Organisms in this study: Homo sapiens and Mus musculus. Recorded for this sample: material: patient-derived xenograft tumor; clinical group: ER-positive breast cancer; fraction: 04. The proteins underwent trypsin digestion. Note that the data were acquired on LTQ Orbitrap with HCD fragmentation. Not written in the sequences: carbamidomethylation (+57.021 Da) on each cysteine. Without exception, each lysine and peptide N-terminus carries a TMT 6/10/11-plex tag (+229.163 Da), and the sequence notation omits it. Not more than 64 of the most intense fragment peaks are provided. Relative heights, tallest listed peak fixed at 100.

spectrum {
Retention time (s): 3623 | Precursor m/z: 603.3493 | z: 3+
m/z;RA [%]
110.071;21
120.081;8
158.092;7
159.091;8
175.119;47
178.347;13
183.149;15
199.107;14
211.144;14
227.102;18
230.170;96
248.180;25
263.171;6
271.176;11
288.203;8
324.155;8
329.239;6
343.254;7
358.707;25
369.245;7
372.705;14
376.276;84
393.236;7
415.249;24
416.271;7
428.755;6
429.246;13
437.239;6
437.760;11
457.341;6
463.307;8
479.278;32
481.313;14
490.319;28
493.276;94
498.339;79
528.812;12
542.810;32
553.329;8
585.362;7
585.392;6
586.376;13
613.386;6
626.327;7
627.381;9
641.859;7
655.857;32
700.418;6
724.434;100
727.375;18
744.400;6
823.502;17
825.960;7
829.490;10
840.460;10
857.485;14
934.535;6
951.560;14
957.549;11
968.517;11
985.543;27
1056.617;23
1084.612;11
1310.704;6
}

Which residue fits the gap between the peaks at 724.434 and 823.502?
The gap equals 99.068 and corresponds to valine (V), which has a residue mass of 99.068.

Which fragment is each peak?
175.119 -> y1, 288.203 -> y2, 498.339 -> y4, 627.381 -> y5, 724.434 -> y6, 823.502 -> y7, 951.560 -> y8, 744.400 -> b4, 372.705 -> b4^2+, 857.485 -> b5, 429.246 -> b5^2+, 985.543 -> b6, 493.276 -> b6^2+, 1084.612 -> b7, 542.810 -> b7^2+, 1310.704 -> b9, 655.857 -> b9^2+, 158.092 -> y1-NH3, 271.176 -> y2-NH3, 481.313 -> y4-NH3, 934.535 -> y8-NH3, 626.327 -> b3-NH3, 727.375 -> b4-NH3, 840.460 -> b5-NH3, 968.517 -> b6-NH3, 829.490 -> a5, 957.549 -> a6, 1056.617 -> a7, 183.149 -> int. PI-CO, 199.107 -> int. PE-CO, 211.144 -> int. PI, 227.102 -> int. PE, 324.155 -> int. PEP, 437.239 -> int. PEPI, 230.170 -> intact tag

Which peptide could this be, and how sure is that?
{"RPCTIQVPEPILR": "99%"}